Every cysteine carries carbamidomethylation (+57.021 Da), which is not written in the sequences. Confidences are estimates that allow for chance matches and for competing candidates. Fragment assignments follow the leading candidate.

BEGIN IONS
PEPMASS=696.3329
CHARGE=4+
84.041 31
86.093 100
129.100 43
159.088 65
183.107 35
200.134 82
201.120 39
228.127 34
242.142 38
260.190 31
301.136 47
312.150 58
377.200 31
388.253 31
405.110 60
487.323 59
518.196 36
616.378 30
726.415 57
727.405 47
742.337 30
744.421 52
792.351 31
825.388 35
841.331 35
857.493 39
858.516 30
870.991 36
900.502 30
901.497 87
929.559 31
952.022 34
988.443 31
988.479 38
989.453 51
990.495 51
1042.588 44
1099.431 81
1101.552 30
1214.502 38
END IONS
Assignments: [(129.100, "y1-H2O"), (388.253, "y3"), (487.323, "y4"), (726.415, "y6-H2O"), (727.405, "y6-NH3"), (744.421, "y6"), (857.493, "y7"), (1042.588, "y9")]
Leading candidate: NLDPFNEHTDEELWNALQEVQLK (high)
Molecular formula: C123H184N32O42
Calculated mass: 2781.3246 Da
Backbone bonds with an ion: 5 of 22
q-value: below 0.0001
Taxon: Homo sapiens
Observed mass: 2781.302 Da
Residues whose order the peaks leave open: N1-W14, N15-A16, Q18-E19, Q21-K23

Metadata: The origin of the sample is Homo sapiens. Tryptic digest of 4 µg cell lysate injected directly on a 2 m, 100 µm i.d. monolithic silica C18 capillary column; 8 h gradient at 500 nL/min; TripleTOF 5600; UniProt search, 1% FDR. Cleaved with trypsin. Acquired on TripleTOF 5600.